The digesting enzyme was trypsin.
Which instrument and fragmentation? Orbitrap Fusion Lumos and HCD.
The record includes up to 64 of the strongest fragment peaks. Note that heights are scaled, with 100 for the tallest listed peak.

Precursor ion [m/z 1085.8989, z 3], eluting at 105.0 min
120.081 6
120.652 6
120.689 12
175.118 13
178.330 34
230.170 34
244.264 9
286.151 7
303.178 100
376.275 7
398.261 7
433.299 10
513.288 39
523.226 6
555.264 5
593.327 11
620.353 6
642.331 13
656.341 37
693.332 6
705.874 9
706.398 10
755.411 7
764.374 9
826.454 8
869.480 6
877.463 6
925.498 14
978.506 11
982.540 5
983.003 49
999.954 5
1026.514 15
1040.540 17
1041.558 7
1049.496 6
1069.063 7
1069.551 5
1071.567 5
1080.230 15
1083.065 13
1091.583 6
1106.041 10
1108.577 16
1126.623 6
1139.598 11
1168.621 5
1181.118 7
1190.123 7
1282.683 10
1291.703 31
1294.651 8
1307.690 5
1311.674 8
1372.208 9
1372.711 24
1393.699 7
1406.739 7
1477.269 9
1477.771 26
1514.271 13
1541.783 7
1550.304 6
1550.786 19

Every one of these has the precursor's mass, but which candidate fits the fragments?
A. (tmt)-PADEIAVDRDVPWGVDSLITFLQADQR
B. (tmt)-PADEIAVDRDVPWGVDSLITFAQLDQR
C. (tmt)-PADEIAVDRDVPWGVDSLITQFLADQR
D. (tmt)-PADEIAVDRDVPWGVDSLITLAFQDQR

(tmt)-PADEIAVDRDVPWGVDSLITLAFQDQR, candidate D. b and y ions matched in the spectrum: 26 for A, 26 for B, 26 for C and 28 for D.

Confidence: confident, 99%
Fragment matches: 175.118 y1 +R, 303.178 y2 +Q, 693.332 y5 +FQD, 764.374 y6 +A, 877.463 y7 +L, 978.506 y8 +T, 1091.583 y9 +I, 1291.703 y11 +SL, 1406.739 y12 +D, 1108.577 y19^2+, 1307.690 y23^2+, 1372.208 y24^2+ +E, 398.261 b2 +(tmt)-PA, 513.288 b3 +D, 642.331 b4 +E, 755.411 b5 +I, 826.454 b6 +A, 1040.540 b8 +VD, 1311.674 b10 +RD, 656.341 b10^2+, 705.874 b11^2+ +V, 925.498 b15^2+, 983.003 b16^2+ +D, 1026.514 b17^2+ +S, 1083.065 b18^2+ +L, 1139.598 b19^2+ +I, 1190.123 b20^2+ +T, 1477.269 b25^2+, 286.151 y2-NH3, 1294.651 b10-NH3, 1393.699 b11-NH3, 1181.118 b20-H2O^2+, 1080.230 p-NH3^3+, 120.081 imm(F), 230.170 whole tag, 1372.711 y24^2+ M+1, 1477.771 b25^2+ M+1